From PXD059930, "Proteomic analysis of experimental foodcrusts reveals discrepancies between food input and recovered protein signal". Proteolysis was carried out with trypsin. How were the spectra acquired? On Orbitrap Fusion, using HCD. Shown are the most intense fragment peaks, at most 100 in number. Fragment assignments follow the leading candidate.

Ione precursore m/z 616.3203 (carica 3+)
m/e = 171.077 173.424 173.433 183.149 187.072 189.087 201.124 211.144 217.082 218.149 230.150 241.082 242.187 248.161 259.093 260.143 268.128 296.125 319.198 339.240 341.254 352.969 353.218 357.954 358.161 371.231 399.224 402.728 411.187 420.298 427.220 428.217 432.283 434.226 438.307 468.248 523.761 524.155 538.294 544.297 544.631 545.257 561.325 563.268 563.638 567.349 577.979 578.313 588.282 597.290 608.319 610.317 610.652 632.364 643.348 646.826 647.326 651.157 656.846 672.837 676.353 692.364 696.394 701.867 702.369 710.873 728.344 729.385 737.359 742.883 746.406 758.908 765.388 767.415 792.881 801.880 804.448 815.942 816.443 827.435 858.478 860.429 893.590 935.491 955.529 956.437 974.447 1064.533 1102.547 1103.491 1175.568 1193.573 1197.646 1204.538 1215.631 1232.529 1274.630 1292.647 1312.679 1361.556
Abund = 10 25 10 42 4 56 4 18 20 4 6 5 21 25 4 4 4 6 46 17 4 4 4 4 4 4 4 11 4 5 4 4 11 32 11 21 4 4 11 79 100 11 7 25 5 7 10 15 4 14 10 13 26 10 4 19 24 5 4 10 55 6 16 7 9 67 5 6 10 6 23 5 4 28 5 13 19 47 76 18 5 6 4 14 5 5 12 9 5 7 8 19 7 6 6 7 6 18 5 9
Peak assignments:
248.161	y2 +TK
319.198	y3 +A
434.226	y4 +D
563.268	y5 +E
676.353	y6 +L
804.448	y7 +K
402.728	y7^2+
935.491	y8 +M
468.248	y8^2+
1064.533	y9 +E
1193.573	y10 +E
597.290	y10^2+
1292.647	y11 +V
646.826	y11^2+
710.873	y12^2+ +K
767.415	y13^2+ +L
815.942	y14^2+ +P
544.297	y14^3+
577.979	y15^3+ +T
217.082	b2 +DT
427.220	b4 +PL
230.150	y2-H2O
545.257	y5-H2O
523.761	y9-H2O^2+
1175.568	y10-H2O
588.282	y10-H2O^2+
1274.630	y11-H2O
701.867	y12-H2O^2+
758.908	y13-NH3^2+
296.125	b3-H2O
538.294	b5-NH3
189.087	a2
399.224	a4
610.317	precursor-H2O^3+
610.652	precursor-NH3^3+
183.149	int PL-CO
187.072	int DA
211.144	int PL
241.082	int EE-H2O
259.093	int EE
260.143	int MK
339.240	int PLK
341.254	int LKV
358.161	int VEE
438.307	int PLKV
567.349	int PLKVE
696.394	int PLKVEE
544.631	y14^3+ isotope
578.313	y15^3+ isotope
647.326	y11^2+ isotope
816.443	y14^2+ isotope
Candidate: DTPLKVEEMKLEDATK [99%]
Modifications: none; Chemical formula: C79H135N19O29S; Monoisotopic mass: 1845.9394 Da; Matched intensity: 75%; Bonds covered: 14 of 15; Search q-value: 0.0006; Observed mass: 1845.939 Da
Another precursor seems to contribute: LKETTERLEDEEEINAELTAK, charge 4, m/z 616.06; its peaks: y2 218.149, b2 242.187, b3 371.231, y4 432.283, y5 561.325, y6 632.364, b6 702.369, y7 746.406, b10 1215.631